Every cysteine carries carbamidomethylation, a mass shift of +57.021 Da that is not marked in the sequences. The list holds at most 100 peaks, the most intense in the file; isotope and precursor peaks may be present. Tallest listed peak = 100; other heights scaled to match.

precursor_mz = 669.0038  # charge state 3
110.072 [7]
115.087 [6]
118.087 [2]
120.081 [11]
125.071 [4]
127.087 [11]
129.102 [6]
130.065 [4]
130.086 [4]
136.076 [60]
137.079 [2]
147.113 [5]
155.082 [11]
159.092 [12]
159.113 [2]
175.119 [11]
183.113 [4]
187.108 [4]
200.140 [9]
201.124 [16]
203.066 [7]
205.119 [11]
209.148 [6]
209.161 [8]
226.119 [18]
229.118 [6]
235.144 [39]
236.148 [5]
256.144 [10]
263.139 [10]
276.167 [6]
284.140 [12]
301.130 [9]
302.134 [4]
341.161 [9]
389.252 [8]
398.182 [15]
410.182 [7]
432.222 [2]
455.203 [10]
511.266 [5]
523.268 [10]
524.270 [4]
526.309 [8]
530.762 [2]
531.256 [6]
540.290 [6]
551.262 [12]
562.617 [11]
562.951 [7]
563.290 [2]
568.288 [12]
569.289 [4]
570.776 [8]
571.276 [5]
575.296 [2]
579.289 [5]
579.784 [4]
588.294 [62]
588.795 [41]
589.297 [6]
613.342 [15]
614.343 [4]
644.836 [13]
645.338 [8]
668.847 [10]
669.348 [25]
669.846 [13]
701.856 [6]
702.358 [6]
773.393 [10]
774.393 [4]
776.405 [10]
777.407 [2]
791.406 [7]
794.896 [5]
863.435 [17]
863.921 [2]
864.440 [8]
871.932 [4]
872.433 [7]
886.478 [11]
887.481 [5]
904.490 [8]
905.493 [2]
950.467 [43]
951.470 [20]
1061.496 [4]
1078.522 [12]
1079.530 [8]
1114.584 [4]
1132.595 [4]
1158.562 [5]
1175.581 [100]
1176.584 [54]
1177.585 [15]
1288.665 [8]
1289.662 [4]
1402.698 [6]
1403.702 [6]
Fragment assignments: 175.119 -> y1 +R, 276.167 -> y2 +T, 389.252 -> y3 +L, 526.309 -> y4 +H, 613.342 -> y5 +S, 776.405 -> y6 +Y, 863.435 -> y7 +S, 432.222 -> y7 2+, 950.467 -> y8 +S, 1078.522 -> y9 +Q, 1175.581 -> y10 +P, 588.294 -> y10 2+, 1288.665 -> y11 +L, 644.836 -> y11 2+, 1402.698 -> y12 +N, 701.856 -> y12 2+, 794.896 -> y13 2+ +W, 562.617 -> y14 3+ +P, 871.932 -> y15 2+ +G, 263.139 -> b2 +VY, 1061.496 -> y9-NH3, 530.762 -> y9-H2O 2+, 531.256 -> y9-NH3 2+, 1158.562 -> y10-NH3, 579.289 -> y10-H2O 2+, 235.144 -> a2, 127.087 -> int(GP-CO), 155.082 -> int(GP), 226.119 -> int(PQ), 256.144 -> int(PW-CO), 284.140 -> int(PW), 301.130 -> int(WN), 341.161 -> int(GPW), 398.182 -> int(PWN), 455.203 -> int(GPWN), 511.266 -> int(PWNL), 110.072 -> imm(H), 136.076 -> imm(Y), 159.092 -> imm(W), 137.079 -> imm(Y) isotope, 236.148 -> a2 isotope, 302.134 -> int(WN) isotope, 562.951 -> y14 3+ isotope, 563.290 -> y14 3+ 2nd isotope, 588.795 -> y10 2+ isotope, 589.297 -> y10 2+ 2nd isotope, 614.343 -> y5 isotope, 645.338 -> y11 2+ isotope, 702.358 -> y12 2+ isotope, 777.407 -> y6 isotope, 864.440 -> y7 isotope, 872.433 -> y15 2+ isotope, 951.470 -> y8 isotope, 1079.530 -> y9 isotope, 1176.584 -> y10 isotope, 1177.585 -> y10 2nd isotope, 1289.662 -> y11 isotope, 1403.702 -> y12 isotope
Putative IDs:
#1 VYGPWNLPQSSYSHLTR | very strong
PTMs: none; Molecular formula: C92H133N25O26; Monoisotopic mass: 2003.9854 Da; Error: +2.1 ppm; Intensity explained: 74%; Bonds covered: 15 of 16; Organism: Homo sapiens; Residues whose order the peaks leave open: V1-Y2

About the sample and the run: Sampled organism(s): Homo sapiens. Sample details: material: stimulated saliva; extract: LysC and trypsin digest; method: nano-LC C18 reversed phase, Q Exactive HF, top12 DDA HCD. Fragmentation by HCD.